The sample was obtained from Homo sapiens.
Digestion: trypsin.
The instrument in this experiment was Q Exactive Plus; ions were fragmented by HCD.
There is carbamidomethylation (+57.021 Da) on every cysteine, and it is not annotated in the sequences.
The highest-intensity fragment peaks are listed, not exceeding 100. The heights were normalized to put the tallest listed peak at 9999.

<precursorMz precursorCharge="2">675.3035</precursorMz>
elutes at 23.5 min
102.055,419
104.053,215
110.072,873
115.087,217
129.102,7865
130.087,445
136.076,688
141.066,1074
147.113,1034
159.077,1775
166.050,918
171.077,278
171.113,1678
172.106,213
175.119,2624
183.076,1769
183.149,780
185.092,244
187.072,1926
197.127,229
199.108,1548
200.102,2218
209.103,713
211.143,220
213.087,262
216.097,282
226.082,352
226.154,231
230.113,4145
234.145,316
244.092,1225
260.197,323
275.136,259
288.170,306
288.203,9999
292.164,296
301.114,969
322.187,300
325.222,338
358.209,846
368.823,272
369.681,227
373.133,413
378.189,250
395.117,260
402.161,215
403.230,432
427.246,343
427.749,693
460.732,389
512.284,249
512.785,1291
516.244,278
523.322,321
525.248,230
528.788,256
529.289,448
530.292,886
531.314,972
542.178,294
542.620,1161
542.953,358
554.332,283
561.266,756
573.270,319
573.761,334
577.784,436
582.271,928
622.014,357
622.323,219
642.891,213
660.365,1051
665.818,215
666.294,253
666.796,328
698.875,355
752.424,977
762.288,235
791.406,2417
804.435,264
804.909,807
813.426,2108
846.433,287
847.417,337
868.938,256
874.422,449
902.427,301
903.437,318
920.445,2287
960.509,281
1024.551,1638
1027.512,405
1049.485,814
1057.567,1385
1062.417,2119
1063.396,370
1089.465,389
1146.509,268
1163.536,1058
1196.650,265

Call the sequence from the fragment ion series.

The precursor is at m/z 675.3035, its charge is 2+, and its neutral mass is 1348.592 Da.

Reading from the C-terminal end, the y series starts at water plus a proton (19.018):
y1 175.119: +156.101 = R
y2 288.203: +113.084 = L/I
y3 403.230: +115.027 = D
y5 660.365: +257.135 = a gap, perhaps A + W, or E + K, or R + T
y6 791.406: +131.041 = M
y7 920.445: +129.039 = E
y8 1049.485: +129.040 = E
y9 1163.536: +114.051 = N
Mass difference, last y ion to MH+: 186.06 = a gap, perhaps W, or A + D, or E + G

b series, reading in from the N-terminus, initial value a proton (1.007):
b? 187.072: +186.065 = a gap, perhaps W, or A + D, or E + G
b? 301.114: +114.042 = N

Sequence with mass gaps: [186.065]NEEM[257.135]DLR. Any L could be I.

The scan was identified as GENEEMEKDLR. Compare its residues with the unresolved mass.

186.065 Da is GE, whose residues add up to 186.064.
257.135 Da is EK, whose residues add up to 257.138.
Its calculated mass is 1348.593 Da, and the precursor gives 1348.592.

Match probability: 99%
Fragment matches: 288.20 y2, 175.12 y1, 791.41 y6, 920.45 y7, 187.07 b2, 159.08 a2, 1163.54 y9, 660.37 y5, 301.11 b3, 582.27 y9++, 1049.49 y8, 403.23 y3, 102.06 imm E, 373.13 internal-ENE, 460.73 y7++, 573.76 y9-NH3++, 666.80 precursor-NH3++, 573.27 y9-H2O++, 542.18 b5-NH3, 516.24 y8-H2O++, 1146.51 y9-NH3, 666.29 precursor-H2O++, 525.25 y8++, 104.05 imm M